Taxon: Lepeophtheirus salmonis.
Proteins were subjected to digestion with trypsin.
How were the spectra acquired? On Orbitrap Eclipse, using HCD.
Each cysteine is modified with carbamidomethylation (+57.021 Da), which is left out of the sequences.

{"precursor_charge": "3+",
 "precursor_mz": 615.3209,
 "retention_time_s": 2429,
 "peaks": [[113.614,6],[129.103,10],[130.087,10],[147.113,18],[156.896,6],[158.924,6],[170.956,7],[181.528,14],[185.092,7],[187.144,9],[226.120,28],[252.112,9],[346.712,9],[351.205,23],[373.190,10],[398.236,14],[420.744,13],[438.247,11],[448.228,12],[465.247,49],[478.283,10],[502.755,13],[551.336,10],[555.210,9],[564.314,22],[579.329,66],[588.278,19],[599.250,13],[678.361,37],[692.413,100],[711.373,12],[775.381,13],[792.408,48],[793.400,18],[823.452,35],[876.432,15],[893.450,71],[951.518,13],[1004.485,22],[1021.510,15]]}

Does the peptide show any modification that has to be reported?
No modification to report.

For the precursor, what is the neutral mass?
1842.941 Da, obtained as 3 × (m/z − 1.00728).

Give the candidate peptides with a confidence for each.
LTNHILMQTNNVNGFK
Est. probability: 99%

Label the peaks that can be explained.
y1-H2O (129.103); y1-NH3 (130.087); y1 (147.113); a2 (187.144); int. NH (252.112); b6 2+ (346.712); y3 (351.205); int. LMQ (373.190); b4-H2O (448.228); y4 (465.247); int. NHIL (478.283); a5 (551.336); y5 (564.314); b5 (579.329); y6 (678.361); b6 (692.413); y7-NH3 (775.381); y7 (792.408); b7 (823.452); y8-NH3 (876.432); y8 (893.450); b8 (951.518); y9-NH3 (1004.485); y9 (1021.510)

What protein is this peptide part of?
(salmon louse) hypothetical protein (LSAA_262, A0A817FCE1), residues 114 to 129; it is shared, with other genes numbering 1.